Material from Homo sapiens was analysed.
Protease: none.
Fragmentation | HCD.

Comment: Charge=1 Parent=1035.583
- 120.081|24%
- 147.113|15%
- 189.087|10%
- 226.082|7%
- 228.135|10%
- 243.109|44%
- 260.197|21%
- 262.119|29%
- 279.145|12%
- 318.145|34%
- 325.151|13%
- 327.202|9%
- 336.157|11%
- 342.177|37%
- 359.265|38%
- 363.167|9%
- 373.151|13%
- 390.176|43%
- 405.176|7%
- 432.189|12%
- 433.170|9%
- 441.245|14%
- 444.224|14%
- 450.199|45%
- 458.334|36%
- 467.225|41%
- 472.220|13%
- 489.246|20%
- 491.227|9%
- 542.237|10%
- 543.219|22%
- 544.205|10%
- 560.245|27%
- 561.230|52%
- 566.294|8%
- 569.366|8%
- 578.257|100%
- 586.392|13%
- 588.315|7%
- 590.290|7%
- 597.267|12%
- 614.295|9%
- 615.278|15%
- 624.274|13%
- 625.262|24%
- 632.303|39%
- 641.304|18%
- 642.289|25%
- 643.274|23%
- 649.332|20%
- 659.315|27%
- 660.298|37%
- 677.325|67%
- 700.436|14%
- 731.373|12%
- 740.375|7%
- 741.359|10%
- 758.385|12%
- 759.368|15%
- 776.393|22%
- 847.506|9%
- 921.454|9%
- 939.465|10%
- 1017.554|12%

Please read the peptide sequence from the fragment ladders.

The precursor ion (m/z 1035.583, charge 1+) has a neutral mass of 1034.576 Da.

y series from the C-terminal end, starting value H2O + H+ (19.018):
y1 147.113: +128.095 = K
y2 260.197: +113.084 = L/I
y3 359.265: +99.068 = V
y4 458.334: +99.069 = V
y5 586.392: +128.058 = Q
y6 700.436: +114.044 = N
y7 847.506: +147.070 = F
The last y ion falls 188.08 short of MH+, which corresponds to a gap (could be G + M, or S + T, in either order)

The b ions, taken from the N-terminus, build up from a proton (1.007):
b2 189.087: +188.080 = a gap (could be G + M, or S + T, in either order)
b3 336.157: +147.070 = F
b4 450.199: +114.042 = N
b5 578.257: +128.058 = Q
b6 677.325: +99.068 = V
b7 776.393: +99.068 = V
Gap between the last b ion and the whole peptide (MH+, less water): 241.18 = a gap (could be K + L/I, in either order)

Reading, N- to C-terminus: {188.080}FNQVVLK (unresolved stretches are given as masses). Any L could be I.

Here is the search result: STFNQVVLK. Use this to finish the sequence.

188.080: ST, 188.080 by calculation
Whole peptide: calculated 1034.576 Da, measured 1034.576.

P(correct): 0.99
Peak labels: {"578.257": "b5", "677.325": "b6", "561.230": "b5-NH3", "450.199": "b4", "243.109": "int. NQ", "390.176": "int. FNQ", "359.265": "y3", "660.298": "b6-NH3", "342.177": "int. NQV", "458.334": "y4", "262.119": "int. FN", "659.315": "b6-H2O", "560.245": "b5-H2O", "120.081": "imm F", "776.393": "b7", "260.197": "y2", "489.246": "int. FNQV", "649.332": "a6", "759.368": "b7-NH3", "147.113": "y1", "441.245": "int. NQVV", "700.436": "y6", "586.392": "y5", "432.189": "b4-H2O", "758.385": "b7-H2O", "336.157": "b3", "189.087": "b2", "228.135": "int. QV", "327.202": "int. QVV", "847.506": "y7", "491.227": "int. TFNQ", "433.170": "b4-NH3", "363.167": "int. TFN", "569.366": "y5-NH3"}